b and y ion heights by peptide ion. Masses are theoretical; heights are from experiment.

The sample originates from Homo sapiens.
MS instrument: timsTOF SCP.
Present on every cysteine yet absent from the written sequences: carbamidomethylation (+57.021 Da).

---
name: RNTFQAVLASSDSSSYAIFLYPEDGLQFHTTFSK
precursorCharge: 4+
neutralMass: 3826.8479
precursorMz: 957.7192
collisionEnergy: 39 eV
peaks:
- [359.685, 57, "b6++"]
- [409.219, 45, "b7++"]
- [465.761, 73, "b8++"]
- [647.326, 63, "b5+"]
- [718.363, 13, "b6+"]
- [720.367, 35, "y6+"]
- [753.865, 29, "y13++"]
- [817.432, 16, "b7+"]
- [835.396, 100, "y14++"]
- [893.424, 46, "b17++"]
- [930.516, 28, "b8+"]
- [965.473, 32, "y16++"]
- [1022.015, 65, "y17++"]
- [1023.500, 29, "b19++"]
- [1057.533, 27, "y18++"]
- [1088.585, 6, "b10+"]
- [1269.613, 30, "y22++"]

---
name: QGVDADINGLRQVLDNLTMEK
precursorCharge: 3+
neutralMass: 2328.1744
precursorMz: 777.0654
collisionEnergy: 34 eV
peaks:
- [673.858, 69, "y11++"]
- [758.911, 64, "y13++"]
- [815.933, 33, "y14++"]
- [850.398, 73, "y7+"]
- [929.988, 67, "y16++"]
- [965.507, 100, "y17++"]
- [1023.020, 80, "y18++"]
- [1072.554, 21, "y19++"]

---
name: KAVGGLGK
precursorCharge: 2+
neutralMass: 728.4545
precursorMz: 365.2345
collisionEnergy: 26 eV
peaks:
- [204.134, 100, "y2+"]
- [299.208, 58, "b3+"]
- [317.218, 36, "y3+"]
- [374.240, 27, "y4+"]
- [431.261, 87, "y5+"]
- [526.335, 42, "b6+"]
- [530.330, 43, "y6+"]
- [583.356, 27, "b7+"]
- [601.367, 34, "y7+"]

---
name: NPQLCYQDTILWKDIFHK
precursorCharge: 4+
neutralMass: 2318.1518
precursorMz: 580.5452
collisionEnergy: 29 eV
peaks:
- [453.246, 29, "b4+"]
- [543.808, 8, "y8++"]
- [613.276, 40, "b5+"]
- [650.874, 42, "y10++"]
- [659.351, 19, "y5+"]
- [708.388, 40, "y11++"]
- [772.417, 100, "y12++"]
- [776.340, 57, "b6+"]
- [787.446, 45, "y6+"]
- [973.525, 33, "y7+"]
- [1086.609, 17, "y8+"]

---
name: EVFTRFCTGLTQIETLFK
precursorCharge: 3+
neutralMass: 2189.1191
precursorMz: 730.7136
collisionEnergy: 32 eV
peaks:
- [294.181, 100, "y2+"]
- [470.721, 44, "b7++"]
- [490.277, 54, "y8++"]
- [549.755, 78, "b9++"]
- [637.356, 70, "y5+"]
- [750.440, 43, "y6+"]
- [940.435, 37, "b7+"]
- [979.546, 28, "y8+"]
- [981.511, 39, "y16++"]
- [1098.504, 17, "b9+"]

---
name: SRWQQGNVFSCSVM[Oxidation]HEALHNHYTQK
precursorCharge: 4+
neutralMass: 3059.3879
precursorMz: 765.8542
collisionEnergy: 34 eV
peaks:
- [429.204, 48, "b7++"]
- [430.220, 34, "b3+"]
- [478.738, 29, "b8++"]
- [520.767, 55, "y8++"]
- [539.282, 45, "y4+"]
- [558.278, 38, "b4+"]
- [595.789, 33, "b10++"]
- [676.341, 16, "y5+"]
- [686.337, 21, "b5+"]
- [689.337, 47, "y11++"]
- [743.358, 28, "b6+"]
- [762.854, 84, "y12++"]
- [812.388, 37, "y13++"]
- [842.372, 22, "b14++"]
- [855.904, 48, "y14++"]
- [857.401, 42, "b7+"]
- [910.901, 52, "b15++"]
- [927.443, 22, "y7+"]
- [935.920, 43, "y15++"]
- [956.470, 29, "b8+"]
- [979.436, 28, "y16++"]
- [1052.970, 100, "y17++"]
- [1102.504, 44, "y18++"]
- [1103.538, 24, "b9+"]
- [1159.526, 51, "y19++"]

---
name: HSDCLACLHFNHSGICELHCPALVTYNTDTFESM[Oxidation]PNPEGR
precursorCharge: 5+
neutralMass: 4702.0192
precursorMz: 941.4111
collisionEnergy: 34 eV
peaks:
- [335.169, 47, "y6++"]
- [361.183, 40, "y3+"]
- [408.687, 39, "y7++"]
- [458.236, 15, "y4+"]
- [572.279, 34, "y5+"]
- [590.259, 32, "y10++"]
- [640.782, 12, "y11++"]
- [669.331, 100, "y6+"]
- [748.820, 33, "y13++"]
- [816.367, 4, "y7+"]
- [887.373, 22, "y15++"]
- [903.399, 44, "y8+"]
- [1032.442, 31, "y9+"]
- [1179.510, 9, "y10+"]
- [1280.558, 10, "y11+"]